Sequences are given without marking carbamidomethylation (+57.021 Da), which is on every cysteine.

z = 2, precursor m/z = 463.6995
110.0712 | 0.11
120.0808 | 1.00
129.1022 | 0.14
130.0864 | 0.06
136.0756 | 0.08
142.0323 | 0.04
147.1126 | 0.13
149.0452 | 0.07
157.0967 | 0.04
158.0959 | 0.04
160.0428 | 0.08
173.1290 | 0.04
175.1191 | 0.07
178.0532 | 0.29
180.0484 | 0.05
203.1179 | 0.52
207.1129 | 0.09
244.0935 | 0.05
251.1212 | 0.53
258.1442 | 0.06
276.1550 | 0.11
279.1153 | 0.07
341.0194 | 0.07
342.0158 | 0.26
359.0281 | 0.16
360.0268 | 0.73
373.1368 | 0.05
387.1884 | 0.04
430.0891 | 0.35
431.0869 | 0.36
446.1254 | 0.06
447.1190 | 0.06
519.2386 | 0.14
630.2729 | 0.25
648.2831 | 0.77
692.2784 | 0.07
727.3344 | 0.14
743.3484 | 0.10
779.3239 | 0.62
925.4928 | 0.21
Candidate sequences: {"FMENEEK": "highly likely, 95%"}
Elemental formula: C39H59N9O15S; Calculated monoisotopic mass: 925.3851 Da; Bond coverage: 5 of 6; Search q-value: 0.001; Observed mass: 925.384 Da; Residues the ladder does not order: N4-E5
Interpreted peaks: 120.0808 -> immonium F, 648.2831 -> y5, 779.3239 -> y6, 251.1212 -> a2, 630.2729 -> y5-H2O, 129.1022 -> y1-H2O, 519.2386 -> y4, 147.1126 -> y1, 276.1550 -> y2, 279.1153 -> b2, 130.0864 -> y1-NH3, 258.1442 -> y2-H2O, 373.1368 -> internal ENE, 244.0935 -> internal EN, 387.1884 -> y3-H2O

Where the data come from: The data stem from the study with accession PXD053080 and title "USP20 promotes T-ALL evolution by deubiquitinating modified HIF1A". Sample origin: Homo sapiens. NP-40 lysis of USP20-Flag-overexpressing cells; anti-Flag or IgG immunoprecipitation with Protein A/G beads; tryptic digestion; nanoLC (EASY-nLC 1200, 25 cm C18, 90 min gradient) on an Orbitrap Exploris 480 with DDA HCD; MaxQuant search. The sample: material: cell lysate immunoprecipitate; genotype: USP20-Flag overexpression; treatment: control IgG pull-down. The digesting enzyme was trypsin. Tandem mass spectra were obtained on Orbitrap Exploris 480. Fragments with a clear isotope pattern were recalculated as singly charged ions.